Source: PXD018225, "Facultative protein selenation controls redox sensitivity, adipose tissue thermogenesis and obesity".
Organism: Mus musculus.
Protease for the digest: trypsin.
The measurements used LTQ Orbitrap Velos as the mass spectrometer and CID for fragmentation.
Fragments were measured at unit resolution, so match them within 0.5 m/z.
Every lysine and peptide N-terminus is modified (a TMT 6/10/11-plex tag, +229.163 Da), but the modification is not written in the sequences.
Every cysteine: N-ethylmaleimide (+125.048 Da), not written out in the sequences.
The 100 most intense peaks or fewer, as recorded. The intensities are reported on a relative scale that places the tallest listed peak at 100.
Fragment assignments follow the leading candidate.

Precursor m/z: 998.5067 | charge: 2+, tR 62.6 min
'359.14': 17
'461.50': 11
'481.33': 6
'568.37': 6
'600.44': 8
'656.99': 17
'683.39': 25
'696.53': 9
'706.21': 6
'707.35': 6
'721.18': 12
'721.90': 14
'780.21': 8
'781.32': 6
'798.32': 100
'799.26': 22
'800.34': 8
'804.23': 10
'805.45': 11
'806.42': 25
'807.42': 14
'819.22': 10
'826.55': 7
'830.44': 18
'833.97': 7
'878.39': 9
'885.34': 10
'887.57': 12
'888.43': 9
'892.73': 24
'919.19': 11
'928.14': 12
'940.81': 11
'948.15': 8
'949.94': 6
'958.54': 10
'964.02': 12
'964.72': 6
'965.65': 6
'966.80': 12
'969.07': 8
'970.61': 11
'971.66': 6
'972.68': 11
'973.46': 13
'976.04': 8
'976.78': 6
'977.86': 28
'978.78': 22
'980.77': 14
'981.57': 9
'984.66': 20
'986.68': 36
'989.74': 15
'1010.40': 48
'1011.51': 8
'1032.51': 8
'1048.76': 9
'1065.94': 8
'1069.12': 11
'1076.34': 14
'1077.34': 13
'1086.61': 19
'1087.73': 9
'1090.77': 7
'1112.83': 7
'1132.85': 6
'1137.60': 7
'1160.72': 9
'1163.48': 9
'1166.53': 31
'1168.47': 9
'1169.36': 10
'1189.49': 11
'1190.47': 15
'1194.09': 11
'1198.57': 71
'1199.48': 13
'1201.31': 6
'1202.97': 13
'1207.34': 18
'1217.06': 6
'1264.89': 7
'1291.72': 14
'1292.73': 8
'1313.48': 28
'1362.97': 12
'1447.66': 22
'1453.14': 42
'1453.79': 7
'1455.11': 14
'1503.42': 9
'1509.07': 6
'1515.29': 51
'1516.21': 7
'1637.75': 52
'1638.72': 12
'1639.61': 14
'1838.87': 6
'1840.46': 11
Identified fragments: 359.14 -> b1 | 683.39 -> b4 | 780.21 -> y8-H2O | 798.32 -> y8 | 799.26 -> y8 iso1 | 830.44 -> b5 | 887.57 -> b6 | 888.43 -> b6 iso1 | 958.54 -> a7 | 986.68 -> b7 | 989.74 -> p-H2O^2+ | 1010.40 -> y10 | 1011.51 -> y10 iso1 | 1166.53 -> y12 | 1198.57 -> b9 | 1199.48 -> b9 iso1 | 1313.48 -> y13 | 1637.75 -> y16 | 1638.72 -> y16 iso1
Candidate: EPLNFGVPDGSTGFSSR
Match probability: 90%
PTMs: only the fixed ones | Molecular formula: C85[13C]4H135N22[15N]O29 | Mass error: +4.4 ppm | Share of listed intensity explained: 36% | Backbone bonds with an ion: 6 of 16 | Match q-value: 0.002 | Taxon: Mus musculus | Measured neutral mass: 1994.999 Da | Stretches of unproven order: P2-N4, P8-D9, G10-R17